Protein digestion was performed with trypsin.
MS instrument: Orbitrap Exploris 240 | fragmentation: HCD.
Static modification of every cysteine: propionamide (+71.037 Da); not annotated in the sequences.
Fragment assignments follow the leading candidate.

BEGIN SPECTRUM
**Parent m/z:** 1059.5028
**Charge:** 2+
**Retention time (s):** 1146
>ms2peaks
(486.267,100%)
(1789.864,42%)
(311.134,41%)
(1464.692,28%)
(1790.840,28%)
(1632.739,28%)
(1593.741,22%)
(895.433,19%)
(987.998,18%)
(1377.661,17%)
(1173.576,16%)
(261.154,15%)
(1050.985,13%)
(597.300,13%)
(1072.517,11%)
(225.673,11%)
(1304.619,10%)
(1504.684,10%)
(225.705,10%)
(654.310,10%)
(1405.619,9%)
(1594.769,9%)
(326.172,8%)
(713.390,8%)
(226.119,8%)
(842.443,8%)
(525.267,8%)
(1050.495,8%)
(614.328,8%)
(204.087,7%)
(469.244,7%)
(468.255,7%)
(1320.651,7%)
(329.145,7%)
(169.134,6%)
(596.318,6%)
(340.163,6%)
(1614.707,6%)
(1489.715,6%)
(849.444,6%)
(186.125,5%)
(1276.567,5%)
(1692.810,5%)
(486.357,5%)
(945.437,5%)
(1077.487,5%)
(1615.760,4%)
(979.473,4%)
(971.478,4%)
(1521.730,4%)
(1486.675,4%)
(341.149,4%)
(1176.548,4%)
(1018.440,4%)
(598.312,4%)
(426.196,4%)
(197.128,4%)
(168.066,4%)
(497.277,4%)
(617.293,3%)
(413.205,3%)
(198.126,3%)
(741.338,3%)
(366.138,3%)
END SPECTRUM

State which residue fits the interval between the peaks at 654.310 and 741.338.
Observed difference: 87.028. Matching residue: serine (S). Residue mass: 87.032.

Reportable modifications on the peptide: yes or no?
Yes. Modification list: formylation on the N-terminus.

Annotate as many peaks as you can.
261.154 = y2; 486.267 = y4; 614.328 = y5; 713.390 = y6; 842.443 = y7; 971.478 = y8; 1072.517 = y9; 1173.576 = y10; 1320.651 = y11; 1377.661 = y12; 1464.692 = y13; 1593.741 = y14; 1692.810 = y15; 1789.864 = y16; 895.433 = y16++; 987.998 = y18++; 329.145 = b3; 426.196 = b4; 525.267 = b5; 654.310 = b6; 741.338 = b7; 945.437 = b9; 1276.567 = b12; 1405.619 = b13; 1504.684 = b14; 1632.739 = b15; 468.255 = y4-H2O; 469.244 = y4-NH3; 597.300 = y5-NH3; 979.473 = y18-NH3++; 311.134 = b3-H2O; 1486.675 = b14-H2O; 1614.707 = b15-H2O; 1050.495 = precursor-H2O++; 1050.985 = precursor-NH3++; 169.134 = int. PV-CO; 186.125 = int. GK; 197.128 = int. PV; 226.119 = int. QP; 326.172 = int. PVE; 340.163 = int. PQN; 413.205 = int. PVES; 617.293 = int. PVESGF

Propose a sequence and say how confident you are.
(fo)-DGKPVESGFTTEEVQPQNK [0.85]

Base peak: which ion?
m/z 486.267 is assigned as y4, that is, the last 4 residues (PQNK), charge 1+.

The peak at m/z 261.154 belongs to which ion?
The peak at m/z 261.154 comes from y2, that is, the last 2 residues (NK), charge 1+.

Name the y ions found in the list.
y2, y4, y5, y6, y7, y8, y9, y10, y11, y12, y13, y14, y15, y16 and y18.